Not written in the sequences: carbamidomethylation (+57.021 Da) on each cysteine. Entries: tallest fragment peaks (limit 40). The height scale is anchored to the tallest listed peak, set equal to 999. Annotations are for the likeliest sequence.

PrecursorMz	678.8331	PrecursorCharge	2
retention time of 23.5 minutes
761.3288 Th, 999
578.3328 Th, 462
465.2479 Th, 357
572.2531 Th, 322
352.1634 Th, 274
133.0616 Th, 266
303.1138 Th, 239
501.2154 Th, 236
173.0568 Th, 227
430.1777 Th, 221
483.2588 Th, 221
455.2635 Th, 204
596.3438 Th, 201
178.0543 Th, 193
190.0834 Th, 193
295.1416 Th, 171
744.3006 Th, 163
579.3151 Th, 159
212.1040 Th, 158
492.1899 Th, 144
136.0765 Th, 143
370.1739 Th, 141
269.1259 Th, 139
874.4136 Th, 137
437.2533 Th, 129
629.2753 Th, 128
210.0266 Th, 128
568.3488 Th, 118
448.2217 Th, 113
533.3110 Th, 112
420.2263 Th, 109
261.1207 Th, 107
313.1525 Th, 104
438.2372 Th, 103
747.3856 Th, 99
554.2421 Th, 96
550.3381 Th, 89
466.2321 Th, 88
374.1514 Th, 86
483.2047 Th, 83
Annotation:
133.06: y1
173.06: y2-NH3
190.08: y2
212.10: int(PN)
261.12: y3
269.13: b3
295.14: int(PNT-H2O)
303.11: int(ACA)
313.15: int(PNT)
352.16: b4-H2O
370.17: b4
374.15: int(ACAA)
430.18: int(PTAC)
455.26: a5
465.25: b5-H2O
466.23: b5-NH3
483.26: b5
492.19: y5
501.22: int(PTACA)
568.35: a6
572.25: int(PTACAA)
578.33: b6-H2O
579.32: b6-NH3
596.34: b6
744.30: y8-NH3
761.33: y8
874.41: y9
Proposed peptide: GPNTIIPTACAAGN
Reliability: firm
Mods: only the fixed ones | Monoisotopic mass: 1355.6503 Da | Error: +1.0 ppm | Observed mass: 1355.652 Da | Specificity: one end was not made by the enzyme

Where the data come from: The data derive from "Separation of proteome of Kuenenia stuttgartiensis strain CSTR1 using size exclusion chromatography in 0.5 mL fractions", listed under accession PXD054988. Organism(s): Candidatus Kuenenia stuttgartensis. Recorded for this sample: run type: fraction series; strain: CSTR1; material: cell extract; extract: size exclusion fraction F17 (0.5 mL); fraction: F17. Protease for the digest: trypsin. Fragmentation: HCD; instrument: Orbitrap Fusion.